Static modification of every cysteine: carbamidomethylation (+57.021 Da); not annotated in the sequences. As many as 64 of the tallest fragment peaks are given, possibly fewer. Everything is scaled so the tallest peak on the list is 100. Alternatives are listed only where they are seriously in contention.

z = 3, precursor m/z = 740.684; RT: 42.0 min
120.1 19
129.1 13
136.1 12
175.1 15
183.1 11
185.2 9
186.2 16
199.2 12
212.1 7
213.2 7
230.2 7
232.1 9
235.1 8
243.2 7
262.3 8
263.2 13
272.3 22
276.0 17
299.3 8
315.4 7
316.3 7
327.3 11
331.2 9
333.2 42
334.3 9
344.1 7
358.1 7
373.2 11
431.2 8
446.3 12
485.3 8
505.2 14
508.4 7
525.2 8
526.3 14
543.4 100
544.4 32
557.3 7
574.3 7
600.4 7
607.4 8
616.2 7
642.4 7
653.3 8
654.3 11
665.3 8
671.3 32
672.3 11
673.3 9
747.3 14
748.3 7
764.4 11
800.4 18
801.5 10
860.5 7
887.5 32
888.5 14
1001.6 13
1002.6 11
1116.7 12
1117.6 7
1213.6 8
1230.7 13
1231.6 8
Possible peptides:
* FDGNACVLLNN(+0.98)NSEQPIGTR (prob. 50%)
* FDGNACVLLNNN(+0.98)SEQPIGTR (prob. 30%)
* FDGNACVLLN(+0.98)NNSEQPIGTR (prob. 10%)
Same sequence; the site is what is uncertain.
Protein match: Large ribosomal subunit protein uL14 (rplN, P0ADY5)
Protein positions: 79-98
Assigned peaks for the leading candidate:
120.1 19 F immonium
129.1 13 none
136.1 12 none
175.1 15 y1
183.1 11 none
185.2 9 none
186.2 16 none
199.2 12 none
212.1 7 none
213.2 7 none
230.2 7 none
232.1 9 none
235.1 8 a2
243.2 7 none
262.3 8 none
263.2 13 b2
272.3 22 y5 2+
276.0 17 none
299.3 8 none
315.4 7 y3-H2O
316.3 7 y3-NH3
327.3 11 none
331.2 9 none
333.2 42 y3
334.3 9 none
344.1 7 none
358.1 7 none
373.2 11 none
431.2 8 none
446.3 12 y4
485.3 8 none
505.2 14 b5
508.4 7 none
525.2 8 none
526.3 14 y5-NH3
543.4 100 y5
544.4 32 y5 iso1
557.3 7 none
574.3 7 none
600.4 7 none
607.4 8 none
616.2 7 none
642.4 7 none
653.3 8 y6-H2O
654.3 11 none
665.3 8 b6
671.3 32 y6
672.3 11 none
673.3 9 none
747.3 14 b7-NH3
748.3 7 b7-NH3 iso1
764.4 11 b7
800.4 18 y7
801.5 10 y7 iso1
860.5 7 b8-NH3
887.5 32 y8
888.5 14 y8 iso1
1001.6 13 y9
1002.6 11 none
1116.7 12 y10
1117.6 7 y10 iso1
1213.6 8 none
1230.7 13 y11
1231.6 8 y11 iso1

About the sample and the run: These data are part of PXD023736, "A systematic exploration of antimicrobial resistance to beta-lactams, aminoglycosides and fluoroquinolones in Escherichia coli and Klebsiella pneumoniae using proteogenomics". Taxon: Escherichia coli. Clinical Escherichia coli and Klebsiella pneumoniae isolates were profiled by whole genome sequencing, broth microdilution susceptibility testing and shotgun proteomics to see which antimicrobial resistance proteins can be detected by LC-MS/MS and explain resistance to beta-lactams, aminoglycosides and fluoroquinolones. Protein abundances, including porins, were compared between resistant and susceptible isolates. The sample: material: cell pellet; medium: Mueller-Hinton II broth; time: overnight culture. The digest was prepared with trypsin. MS2 spectra: HCD, acquired on Orbitrap Fusion Lumos. Fragment tolerance: 0.5 m/z.